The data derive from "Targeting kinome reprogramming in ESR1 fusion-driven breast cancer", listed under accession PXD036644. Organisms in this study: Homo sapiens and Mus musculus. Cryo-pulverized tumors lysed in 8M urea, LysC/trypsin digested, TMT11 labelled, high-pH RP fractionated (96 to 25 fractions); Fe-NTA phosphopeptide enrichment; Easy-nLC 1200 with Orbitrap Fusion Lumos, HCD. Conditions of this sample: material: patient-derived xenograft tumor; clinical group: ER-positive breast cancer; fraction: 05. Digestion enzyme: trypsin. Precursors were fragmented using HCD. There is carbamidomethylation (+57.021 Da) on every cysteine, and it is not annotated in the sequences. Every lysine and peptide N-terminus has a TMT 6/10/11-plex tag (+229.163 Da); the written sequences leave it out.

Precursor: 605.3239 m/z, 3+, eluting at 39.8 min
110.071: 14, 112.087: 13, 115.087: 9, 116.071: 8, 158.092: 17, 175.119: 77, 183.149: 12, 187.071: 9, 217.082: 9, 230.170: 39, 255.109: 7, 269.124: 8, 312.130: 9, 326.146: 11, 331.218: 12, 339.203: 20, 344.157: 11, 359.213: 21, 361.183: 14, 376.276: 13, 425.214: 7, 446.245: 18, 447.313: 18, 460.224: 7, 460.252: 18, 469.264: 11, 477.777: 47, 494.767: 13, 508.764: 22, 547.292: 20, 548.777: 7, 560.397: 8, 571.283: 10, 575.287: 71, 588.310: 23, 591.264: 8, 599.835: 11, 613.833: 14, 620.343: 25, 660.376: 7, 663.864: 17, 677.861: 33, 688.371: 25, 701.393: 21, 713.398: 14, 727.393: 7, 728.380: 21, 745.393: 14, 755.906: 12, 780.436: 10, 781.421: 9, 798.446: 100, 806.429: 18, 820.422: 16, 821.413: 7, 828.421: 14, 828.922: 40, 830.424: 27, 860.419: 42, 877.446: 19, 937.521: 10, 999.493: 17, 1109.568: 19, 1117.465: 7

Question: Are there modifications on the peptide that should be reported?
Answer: The answer is no.

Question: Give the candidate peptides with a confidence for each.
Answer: ESELGDRPLQVGER (99%)

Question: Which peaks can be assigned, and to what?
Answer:
m/z 112.09: R-NH3 immonium
m/z 158.09: y1-NH3
m/z 175.12: y1
m/z 187.07: internal GE
m/z 217.08: internal SE
m/z 230.17: cleaved tag
m/z 331.22: a1
m/z 339.20: internal PLQ
m/z 344.16: y3-NH3
m/z 359.21: b1
m/z 361.18: y3
m/z 446.25: b2
m/z 460.25: y4
m/z 469.26: y8-NH3²⁺
m/z 477.78: y8²⁺
m/z 508.76: b7²⁺
m/z 547.29: a3
m/z 548.78: b8-NH3²⁺
m/z 571.28: y5-NH3
m/z 575.29: b3
m/z 588.31: y5
m/z 613.83: b9²⁺
m/z 620.34: y11²⁺
m/z 660.38: a4
m/z 677.86: b10²⁺
m/z 688.37: b4
m/z 701.39: y6
m/z 727.39: b11²⁺
m/z 728.38: y13²⁺
m/z 745.39: b5
m/z 755.91: b12²⁺
m/z 780.44: y7-H2O
m/z 781.42: y7-NH3
m/z 798.45: y7
m/z 820.42: b13²⁺
m/z 860.42: b6
m/z 937.52: y8-NH3
m/z 999.49: b7-NH3
m/z 1109.57: y10-NH3